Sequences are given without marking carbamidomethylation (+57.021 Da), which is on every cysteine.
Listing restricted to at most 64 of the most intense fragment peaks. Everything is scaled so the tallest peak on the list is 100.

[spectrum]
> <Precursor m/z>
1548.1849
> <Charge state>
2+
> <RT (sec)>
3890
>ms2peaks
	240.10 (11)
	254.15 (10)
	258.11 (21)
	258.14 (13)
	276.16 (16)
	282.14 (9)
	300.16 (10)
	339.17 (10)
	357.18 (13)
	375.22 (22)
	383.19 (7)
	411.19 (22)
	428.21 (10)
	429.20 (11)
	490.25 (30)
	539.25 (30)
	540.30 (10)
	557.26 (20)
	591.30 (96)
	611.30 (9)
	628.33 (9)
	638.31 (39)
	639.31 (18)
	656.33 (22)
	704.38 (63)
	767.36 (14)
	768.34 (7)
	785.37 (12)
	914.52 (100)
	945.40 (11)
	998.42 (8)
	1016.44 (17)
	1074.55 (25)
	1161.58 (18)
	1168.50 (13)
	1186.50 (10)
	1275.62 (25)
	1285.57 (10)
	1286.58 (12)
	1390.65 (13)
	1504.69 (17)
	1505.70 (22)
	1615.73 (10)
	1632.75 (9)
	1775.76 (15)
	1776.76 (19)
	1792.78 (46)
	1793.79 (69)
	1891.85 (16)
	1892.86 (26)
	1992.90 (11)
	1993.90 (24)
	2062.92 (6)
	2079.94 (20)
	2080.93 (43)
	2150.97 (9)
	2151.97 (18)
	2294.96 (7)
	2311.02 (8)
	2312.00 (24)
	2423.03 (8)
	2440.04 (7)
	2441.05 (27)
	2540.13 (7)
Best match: EGIEQVECASTVCQNDNSCPIITDVEK
P(correct): 0.99
Lower-ranked matches: none found
Calculated monoisotopic mass: 3094.3529 Da; Precursor mass error: +0.7 ppm; Intensity explained: 91%; Backbone bonds with an ion: 22 of 26; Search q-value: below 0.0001; Precursor neutral mass: 3094.355 Da; Order not shown by the fragments: E1-I3, P20-I21, E26-K27
Annotation:
int EQ-H2O: 240.10
int EQ: 258.11
y2-H2O+: 258.14
y2+: 276.16
b3-H2O+: 282.14
b3+: 300.16
int EQV-H2O: 339.17
int EQV: 357.18
y3+: 375.22
b4-H2O+: 411.19
int GIEQ: 428.21
b4+: 429.20
y4+: 490.25
b5-H2O+: 539.25
int PIITD: 540.30
b5+: 557.26
y5+: 591.30
a6+: 628.33
b6-H2O+: 638.31
b6+: 656.33
y6+: 704.38
b7-H2O+: 767.36
b7-NH3+: 768.34
b7+: 785.37
y8+: 914.52
b8+: 945.40
b9-H2O+: 998.42
b9+: 1016.44
y9+: 1074.55
y10+: 1161.58
b11-H2O+: 1186.50
y11+: 1275.62
b12-H2O+: 1285.57
b12-H2O+ 13C: 1286.58
y12+: 1390.65
y13+: 1504.69
y13+ 13C: 1505.70
y14-NH3+: 1615.73
y14+: 1632.75
y15-NH3+: 1775.76
y15-NH3+ 13C: 1776.76
y15+: 1792.78
y15+ 13C: 1793.79
y16+: 1891.85
y16+ 13C: 1892.86
y17+: 1992.90
y17+ 13C: 1993.90
y18-NH3+: 2062.92
y18+: 2079.94
y18+ 13C: 2080.93
y19+: 2150.97
y19+ 13C: 2151.97
y20+: 2311.02
y21-NH3+: 2423.03
y21+: 2440.04

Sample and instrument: The material is from Entamoeba histolytica HM-1:IMSS. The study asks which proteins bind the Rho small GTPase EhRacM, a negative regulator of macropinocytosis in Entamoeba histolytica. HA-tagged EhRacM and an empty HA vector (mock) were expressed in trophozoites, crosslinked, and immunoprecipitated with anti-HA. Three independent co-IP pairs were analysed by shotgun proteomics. Experimental condition: strain: HM-1:IMSS; material: trophozoites; genotype: empty vector (pEhEx-HA mock); treatment: DSP crosslinking; medium: BIS medium; extract: anti-HA co-immunoprecipitation eluate. Cleavage enzyme: trypsin. Acquisition instrument: Orbitrap Fusion Lumos.